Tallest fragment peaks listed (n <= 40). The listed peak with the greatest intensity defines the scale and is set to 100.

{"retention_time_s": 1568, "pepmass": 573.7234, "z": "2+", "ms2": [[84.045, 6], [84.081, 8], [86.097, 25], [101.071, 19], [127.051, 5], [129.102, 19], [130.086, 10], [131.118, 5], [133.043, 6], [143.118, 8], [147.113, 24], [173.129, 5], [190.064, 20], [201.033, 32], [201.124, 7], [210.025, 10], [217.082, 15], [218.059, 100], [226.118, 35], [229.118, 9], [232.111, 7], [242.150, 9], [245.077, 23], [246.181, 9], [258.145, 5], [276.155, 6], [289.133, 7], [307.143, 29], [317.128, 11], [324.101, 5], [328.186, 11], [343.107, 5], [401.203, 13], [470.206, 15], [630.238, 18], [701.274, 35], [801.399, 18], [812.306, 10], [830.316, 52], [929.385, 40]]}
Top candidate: GC(+57.02)VEAC(+57.02)YC(+57.02)K
Confidence in the match: almost certain
Chemical formula: C45H71N13O16S3; Calculated monoisotopic mass: 1145.4304 Da; Mass error: +1.6 ppm; Share of listed intensity explained: 62%; Bonds covered: 7 of 8; Protein match: Uncharacterized protein (PLOB_00033633, A0ABN8P0M1); Residues: 1094-1102; Taxon: Porites lobata; Measured neutral mass: 1145.432 Da; Order not fixed by the main ion series: G1-C2
Ions assigned:
b2	218.06
y6	830.32
y7	929.39
y5	701.27
y2	307.14
y1	147.11
a2	190.06
y1-H2O	129.10
y4	630.24
y3	470.21
b3	317.13
y6-H2O	812.31
y1-NH3	130.09
internal VE	229.12
imm(K-NH3)	84.08
a3	289.13
internal VE-CO	201.12
imm(C(cam))	133.04
imm(E-H2O)	84.05
internal C(+57.02)Y	324.10

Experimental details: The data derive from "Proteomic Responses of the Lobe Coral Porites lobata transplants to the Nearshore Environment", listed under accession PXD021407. Sampled organism(s): Porites lobata. Experimental condition: material: coral fragment; extract: host S9 post-mitochondrial protein fraction, tryptic digest. Proteolytic enzyme: trypsin. Spectra were acquired by HCD fragmentation; the instrument was Q Exactive.